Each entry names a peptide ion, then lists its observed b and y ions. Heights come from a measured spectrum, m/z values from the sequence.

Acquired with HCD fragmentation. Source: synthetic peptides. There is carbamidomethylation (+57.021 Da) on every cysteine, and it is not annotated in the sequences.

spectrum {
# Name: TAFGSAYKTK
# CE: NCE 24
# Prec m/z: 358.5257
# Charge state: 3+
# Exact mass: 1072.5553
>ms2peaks
m/z:147.113 | intensity:5 | label:y1
m/z:173.092 | intensity:30 | label:b2
m/z:248.160 | intensity:6 | label:y2
m/z:270.163 | intensity:1 | label:y4++
m/z:305.682 | intensity:3 | label:y5++
m/z:320.160 | intensity:1 | label:b3
m/z:349.198 | intensity:9 | label:y6++
m/z:376.255 | intensity:6 | label:y3
m/z:377.182 | intensity:1 | label:b4
m/z:377.708 | intensity:25 | label:y7++
m/z:451.243 | intensity:100 | label:y8++
m/z:486.761 | intensity:25 | label:y9++
m/z:539.319 | intensity:16 | label:y4
m/z:610.356 | intensity:15 | label:y5
m/z:697.388 | intensity:24 | label:y6
m/z:754.409 | intensity:58 | label:y7
m/z:901.478 | intensity:1 | label:y8
}

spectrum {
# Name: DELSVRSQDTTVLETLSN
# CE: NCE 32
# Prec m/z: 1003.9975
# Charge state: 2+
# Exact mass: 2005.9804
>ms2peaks
m/z:133.061 | intensity:25 | label:y1
m/z:220.093 | intensity:55 | label:y2
m/z:245.077 | intensity:68 | label:b2
m/z:333.177 | intensity:21 | label:y3
m/z:358.161 | intensity:33 | label:b3
m/z:616.791 | intensity:29 | label:b11++
m/z:666.326 | intensity:21 | label:b12++
m/z:700.362 | intensity:20 | label:b6
m/z:915.453 | intensity:31 | label:b8
m/z:1030.480 | intensity:46 | label:b9
m/z:1131.528 | intensity:21 | label:b10
m/z:1232.575 | intensity:54 | label:b11
m/z:1331.644 | intensity:100 | label:b12
m/z:1444.728 | intensity:29 | label:b13
}

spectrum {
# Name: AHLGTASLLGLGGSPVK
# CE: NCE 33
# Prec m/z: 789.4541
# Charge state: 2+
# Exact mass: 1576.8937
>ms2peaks
m/z:147.113 | intensity:15 | label:y1
m/z:209.103 | intensity:100 | label:b2
m/z:322.187 | intensity:34 | label:b3
m/z:343.234 | intensity:13 | label:y3
m/z:379.209 | intensity:7 | label:b4
m/z:480.257 | intensity:6 | label:b5
m/z:487.287 | intensity:4 | label:y5
m/z:544.309 | intensity:14 | label:y6
m/z:551.294 | intensity:5 | label:b6
m/z:657.393 | intensity:4 | label:y7
m/z:714.414 | intensity:15 | label:y8
m/z:751.410 | intensity:5 | label:b8
m/z:753.936 | intensity:9 | label:y16++
m/z:827.499 | intensity:10 | label:y9
m/z:1027.615 | intensity:10 | label:y11
m/z:1098.652 | intensity:7 | label:y12
m/z:1199.699 | intensity:6 | label:y13
m/z:1256.721 | intensity:22 | label:y14
m/z:1369.805 | intensity:20 | label:y15
}

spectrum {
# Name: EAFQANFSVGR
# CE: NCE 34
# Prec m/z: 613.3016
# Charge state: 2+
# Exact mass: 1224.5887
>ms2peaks
m/z:175.119 | intensity:10 | label:y1
m/z:201.087 | intensity:25 | label:b2
m/z:232.140 | intensity:21 | label:y2
m/z:331.209 | intensity:10 | label:y3
m/z:340.180 | intensity:1 | label:y6++
m/z:348.155 | intensity:5 | label:b3
m/z:418.241 | intensity:32 | label:y4
m/z:439.728 | intensity:1 | label:y8++
m/z:476.214 | intensity:2 | label:b4
m/z:513.262 | intensity:1 | label:y9++
m/z:547.251 | intensity:1 | label:b5
m/z:565.309 | intensity:27 | label:y5
m/z:679.352 | intensity:55 | label:y6
m/z:750.389 | intensity:100 | label:y7
m/z:878.448 | intensity:37 | label:y8
m/z:1025.516 | intensity:14 | label:y9
m/z:1096.553 | intensity:1 | label:y10
}

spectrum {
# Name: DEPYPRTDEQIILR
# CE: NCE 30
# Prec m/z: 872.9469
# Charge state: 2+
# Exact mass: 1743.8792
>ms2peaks
m/z:175.119 | intensity:13 | label:y1
m/z:245.077 | intensity:1 | label:b2
m/z:288.203 | intensity:1 | label:y2
m/z:342.130 | intensity:2 | label:b3
m/z:401.287 | intensity:1 | label:y3
m/z:616.265 | intensity:2 | label:b10++
m/z:620.854 | intensity:5 | label:y10++
m/z:642.430 | intensity:3 | label:y5
m/z:672.807 | intensity:1 | label:b11++
m/z:729.349 | intensity:1 | label:b12++
m/z:750.912 | intensity:93 | label:y12++
m/z:758.347 | intensity:1 | label:b6
m/z:771.472 | intensity:10 | label:y6
m/z:815.433 | intensity:100 | label:y13++
m/z:859.394 | intensity:2 | label:b7
m/z:974.421 | intensity:7 | label:b8
m/z:987.547 | intensity:3 | label:y8
m/z:1103.464 | intensity:1 | label:b9
m/z:1344.607 | intensity:3 | label:b11
m/z:1457.691 | intensity:1 | label:b12
m/z:1570.775 | intensity:3 | label:b13
}